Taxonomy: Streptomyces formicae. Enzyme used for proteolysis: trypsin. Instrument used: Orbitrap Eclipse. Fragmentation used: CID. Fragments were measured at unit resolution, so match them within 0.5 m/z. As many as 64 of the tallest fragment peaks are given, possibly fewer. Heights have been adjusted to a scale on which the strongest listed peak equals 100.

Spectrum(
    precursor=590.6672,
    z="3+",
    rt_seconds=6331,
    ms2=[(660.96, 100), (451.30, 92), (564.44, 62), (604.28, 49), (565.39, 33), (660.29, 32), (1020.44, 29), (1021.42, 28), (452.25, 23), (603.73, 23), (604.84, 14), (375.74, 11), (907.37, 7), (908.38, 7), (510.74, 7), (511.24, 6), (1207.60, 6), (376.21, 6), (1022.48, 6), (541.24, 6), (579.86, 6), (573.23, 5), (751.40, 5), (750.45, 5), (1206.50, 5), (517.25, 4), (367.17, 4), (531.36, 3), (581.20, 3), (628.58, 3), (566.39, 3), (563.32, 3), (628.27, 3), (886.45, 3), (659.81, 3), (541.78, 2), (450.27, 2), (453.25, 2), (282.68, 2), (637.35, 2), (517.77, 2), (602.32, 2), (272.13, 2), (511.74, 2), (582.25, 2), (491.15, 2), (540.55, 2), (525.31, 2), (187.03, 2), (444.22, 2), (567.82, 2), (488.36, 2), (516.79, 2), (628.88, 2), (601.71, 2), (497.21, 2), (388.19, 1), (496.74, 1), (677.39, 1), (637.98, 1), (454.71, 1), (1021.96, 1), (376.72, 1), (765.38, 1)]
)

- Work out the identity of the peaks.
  [(451.30, "y1 +K(tmtpro)"), (564.44, "y2 +L"), (282.68, "y2^2"), (750.45, "y3 +W"), (375.74, "y3^2"), (907.37, "b4"), (1020.44, "b5 +L"), (510.74, "b5^2"), (1206.50, "b6 +W"), (604.28, "b6^2"), (660.29, "b7^2 +L"), (452.25, "y1 M+1")]

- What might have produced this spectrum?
  (tmtpro)-WWDDLWLK(tmtpro) (99%)

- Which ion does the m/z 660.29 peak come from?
  You are looking at b7^2 at m/z 660.29, which corresponds to the first 7 residues (WWDDLWL), charge 2+.